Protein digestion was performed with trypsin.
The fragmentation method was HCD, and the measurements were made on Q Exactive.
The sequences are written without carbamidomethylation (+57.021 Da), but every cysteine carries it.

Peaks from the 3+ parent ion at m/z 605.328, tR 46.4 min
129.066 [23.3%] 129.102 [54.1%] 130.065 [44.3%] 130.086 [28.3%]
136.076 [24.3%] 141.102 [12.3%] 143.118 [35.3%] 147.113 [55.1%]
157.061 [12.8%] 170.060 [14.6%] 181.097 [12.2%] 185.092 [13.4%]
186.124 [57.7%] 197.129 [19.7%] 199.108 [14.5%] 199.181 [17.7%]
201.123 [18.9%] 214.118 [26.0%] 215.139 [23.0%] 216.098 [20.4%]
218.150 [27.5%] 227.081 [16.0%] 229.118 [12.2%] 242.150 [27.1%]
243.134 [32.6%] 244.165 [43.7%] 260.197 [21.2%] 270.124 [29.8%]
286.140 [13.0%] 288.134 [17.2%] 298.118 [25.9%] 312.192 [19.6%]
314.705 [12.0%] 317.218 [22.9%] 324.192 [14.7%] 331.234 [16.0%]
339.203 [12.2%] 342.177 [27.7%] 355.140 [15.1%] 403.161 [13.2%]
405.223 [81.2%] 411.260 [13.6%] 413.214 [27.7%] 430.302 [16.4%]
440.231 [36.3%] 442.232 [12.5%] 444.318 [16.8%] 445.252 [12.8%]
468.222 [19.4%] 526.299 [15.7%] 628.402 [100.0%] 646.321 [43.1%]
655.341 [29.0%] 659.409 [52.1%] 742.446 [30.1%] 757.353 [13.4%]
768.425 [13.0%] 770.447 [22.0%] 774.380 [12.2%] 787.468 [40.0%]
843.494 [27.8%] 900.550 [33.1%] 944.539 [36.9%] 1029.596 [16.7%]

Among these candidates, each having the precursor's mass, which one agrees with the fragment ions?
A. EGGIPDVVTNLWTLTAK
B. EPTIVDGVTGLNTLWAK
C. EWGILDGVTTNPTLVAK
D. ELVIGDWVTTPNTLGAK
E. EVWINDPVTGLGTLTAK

Selected: C, EWGILDGVTTNPTLVAK. Looking at matched b and y ions, we get 2 for A, 3 for B, 9 for C, 3 for D and 4 for E.

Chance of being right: 99%
Identified fragments:
| m/z | ion |
|---|---|
| 628.402 | y6 |
| 147.113 | y1 |
| 129.102 | y1-H2O |
| 944.539 | y9 |
| 742.446 | y7 |
| 130.086 | y1-NH3 |
| 843.494 | y8 |
| 218.150 | y2 |
| 298.118 | b2-H2O |
| 317.218 | y3 |
| 312.192 | internal PTL |
| 468.222 | b4-H2O |
| 201.123 | y2-NH3 |
| 288.134 | a2 |
| 430.302 | y4 |
| 355.140 | b3-H2O |
| 411.260 | internal PTLV |
| 286.140 | internal LDG |
| 314.705 | y6^2+ |